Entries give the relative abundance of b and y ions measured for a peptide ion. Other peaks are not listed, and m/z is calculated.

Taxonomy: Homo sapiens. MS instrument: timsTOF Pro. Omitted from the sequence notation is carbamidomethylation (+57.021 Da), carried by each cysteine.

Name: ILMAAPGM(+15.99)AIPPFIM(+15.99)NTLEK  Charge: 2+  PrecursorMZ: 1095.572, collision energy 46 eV
(1690.854, 510) = y15, (1389.745, 288) = y12, (1318.708, 161) = y11, (1205.623, 442) = y10, (1179.626, 355) = b12,
(1108.571, 67) = y9, (985.521, 670) = b10, (872.437, 309) = b9, (864.450, 375) = y7, (801.400, 74) = b8,
(751.365, 168) = y6, (654.364, 342) = b7, (597.343, 389) = b6, (500.290, 670) = b5, (490.287, 67) = y4,
(429.253, 999) = b4, (358.216, 402) = b3

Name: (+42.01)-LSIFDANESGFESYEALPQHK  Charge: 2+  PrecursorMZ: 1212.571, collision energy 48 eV
(1492.707, 139) = y13, (1352.600, 310) = b12, (1201.585, 70) = y10, (1076.490, 487) = b10, (1072.542, 335) = y9,
(1019.468, 348) = b9, (932.436, 145) = b8, (803.393, 158) = b7, (693.404, 95) = y6, (689.350, 82) = b6,
(622.367, 202) = y5, (618.313, 291) = b5, (509.283, 999) = y4, (503.286, 209) = b4, (412.230, 417) = y3,
(356.218, 310) = b3, (284.172, 430) = y2

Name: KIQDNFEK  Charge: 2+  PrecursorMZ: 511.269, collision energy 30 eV
(893.436, 89) = y7, (875.426, 232) = b7, (780.352, 553) = y6, (746.383, 419) = b6, (652.294, 89) = y5,
(599.315, 999) = b5, (537.267, 651) = y4, (485.272, 553) = b4, (423.224, 660) = y3, (370.245, 357) = b3

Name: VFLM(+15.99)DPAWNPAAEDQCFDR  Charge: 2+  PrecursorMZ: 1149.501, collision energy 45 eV
(1676.712, 278) = y14, (1573.699, 193) = b14, (1508.622, 435) = y12, (1322.543, 671) = y11, (1258.593, 335) = b11,
(1208.500, 792) = y10, (1187.555, 178) = b10, (1111.447, 164) = y9, (1090.503, 357) = b9, (1040.410, 250) = y8,
(976.460, 999) = b8, (969.373, 150) = y7, (840.331, 300) = y6, (790.380, 428) = b7, (725.304, 392) = y5,
(719.343, 264) = b6, (622.291, 763) = b5, (597.245, 178) = y4, (507.264, 557) = b4, (360.228, 243) = b3,
(290.146, 243) = y2, (247.144, 321) = b2

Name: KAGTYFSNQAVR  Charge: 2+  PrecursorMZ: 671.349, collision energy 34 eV
(1213.596, 156) = y11, (1142.559, 492) = y10, (1085.537, 180) = y9, (1068.511, 86) = b10, (997.474, 375) = b9,
(984.490, 468) = y8, (869.415, 195) = b8, (821.426, 343) = y7, (674.358, 999) = y6, (668.340, 460) = b6,
(587.326, 390) = y5, (521.272, 476) = b5, (473.283, 492) = y4, (358.208, 476) = b4, (345.224, 445) = y3

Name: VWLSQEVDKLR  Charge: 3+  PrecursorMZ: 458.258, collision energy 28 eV
(974.527, 648) = y8, (887.495, 604) = y7, (759.436, 274) = y6, (630.393, 318) = y5, (544.309, 527) = y9^2,
(531.325, 999) = y4, (416.298, 933) = y3, (288.203, 615) = y2

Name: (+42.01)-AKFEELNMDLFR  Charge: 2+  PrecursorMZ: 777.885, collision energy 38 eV
(1313.620, 260) = y10, (1166.551, 410) = y9, (1037.508, 424) = y8, (1005.471, 157) = b8, (908.466, 335) = y7,
(795.382, 212) = y6, (760.388, 581) = b6, (681.339, 383) = y5, (647.304, 527) = b5, (550.298, 329) = y4,
(518.261, 746) = b4, (435.271, 75) = y3, (389.218, 390) = b3, (322.187, 383) = y2, (242.150, 999) = b2

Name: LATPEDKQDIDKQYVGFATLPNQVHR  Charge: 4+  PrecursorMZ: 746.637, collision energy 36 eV
(1354.685, 28) = b12, (1338.728, 54) = y12, (1239.659, 11) = y11, (1226.590, 58) = b11, (1182.638, 39) = y10,
(1179.122, 34) = y20^2, (1117.571, 35) = b20^2, (1061.029, 63) = b19^2, (1035.569, 79) = y9, (1010.505, 68) = b18^2,
(998.479, 76) = b9, (974.986, 169) = b17^2, (964.532, 36) = y8, (936.989, 49) = y16^2, (901.452, 49) = b16^2,
(883.452, 55) = b8, (879.476, 89) = y15^2, (872.941, 87) = b15^2, (863.485, 81) = y7, (823.407, 52) = b14^2,
(815.428, 82) = y14^2, (755.393, 13) = b7, (751.399, 263) = y13^2, (750.401, 999) = y6, (741.875, 33) = b13^2,
(677.846, 55) = b12^2, (669.867, 123) = y12^2, (653.348, 215) = y5, (627.298, 56) = b6, (620.333, 88) = y11^2,
(591.823, 126) = y10^2, (556.285, 144) = b10^2, (539.305, 11) = y4, (518.288, 105) = y9^2, (512.271, 49) = b5,
(499.743, 115) = b9^2, (482.770, 82) = y8^2, (432.246, 81) = y7^2, (411.246, 91) = y3, (383.229, 47) = b4,
(375.704, 185) = y6^2, (327.178, 102) = y5^2, (312.178, 81) = y2, (286.176, 108) = b3

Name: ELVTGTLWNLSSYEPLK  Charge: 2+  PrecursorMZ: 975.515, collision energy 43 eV
(1608.827, 214) = y14, (1507.779, 365) = y13, (1349.710, 365) = y11, (1236.626, 507) = y10, (1127.609, 79) = b10,
(1050.547, 619) = y9, (1014.525, 87) = b9, (936.504, 928) = y8, (900.483, 721) = b8, (823.420, 389) = y7,
(736.388, 301) = y6, (714.403, 936) = b7, (649.356, 468) = y5, (601.319, 389) = b6, (500.271, 531) = b5,
(486.292, 555) = y4, (443.250, 373) = b4, (357.250, 602) = y3, (342.202, 500) = b3, (260.197, 491) = y2,
(243.134, 999) = b2

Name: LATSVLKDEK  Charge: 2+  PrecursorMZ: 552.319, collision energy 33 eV
(990.547, 210) = y9, (957.525, 189) = b9, (919.509, 768) = y8, (828.483, 182) = b8, (818.462, 901) = y7,
(731.430, 405) = y6, (632.361, 999) = y5, (519.277, 664) = y4, (472.277, 356) = b5, (391.182, 538) = y3,
(286.176, 161) = b3, (276.155, 349) = y2

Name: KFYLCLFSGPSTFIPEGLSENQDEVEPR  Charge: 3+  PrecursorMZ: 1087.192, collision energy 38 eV
(1661.840, 38) = b14, (1598.729, 143) = y14, (1548.755, 67) = b13, (1494.702, 231) = b26^2, (1430.181, 120) = b25^2,
(1401.687, 159) = b12, (1380.647, 127) = b24^2, (1372.634, 127) = y12, (1300.639, 155) = b11, (1258.612, 140) = b22^2,
(1218.072, 136) = y22^2, (1202.528, 130) = y10, (1194.583, 174) = b21^2, (1144.537, 187) = y21^2, (1137.561, 168) = b20^2,
(1116.555, 111) = b9, (1115.496, 143) = y9, (1101.021, 222) = y20^2, (1073.040, 292) = b19^2, (1059.533, 70) = b8,
(1029.524, 101) = b18^2, (986.454, 143) = y8, (980.468, 159) = y17^2, (972.982, 162) = b17^2, (972.501, 124) = b7,
(944.471, 453) = b16^2, (929.945, 358) = y16^2, (879.950, 67) = b15^2, (872.411, 130) = y7, (856.410, 82) = y15^2,
(831.423, 419) = b14^2, (825.433, 76) = b6, (799.868, 999) = y14^2, (774.881, 244) = b13^2, (744.352, 162) = y6,
(712.349, 298) = b5, (701.347, 184) = b12^2, (686.821, 127) = y12^2, (658.310, 165) = y11^2, (650.823, 222) = b11^2,
(629.325, 82) = y5, (607.307, 127) = b10^2, (601.768, 168) = y10^2, (552.318, 206) = b4, (500.283, 193) = y4,
(493.731, 342) = y8^2, (439.234, 181) = b3, (401.214, 352) = y3, (276.171, 181) = b2, (272.172, 320) = y2

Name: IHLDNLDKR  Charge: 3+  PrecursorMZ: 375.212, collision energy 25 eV
(873.479, 947) = y7, (760.395, 342) = y6, (645.368, 419) = y5, (593.304, 477) = b5, (531.325, 561) = y4,
(418.241, 973) = y3, (411.211, 361) = b7^2, (364.234, 644) = b3, (303.214, 999) = y2, (251.150, 599) = b2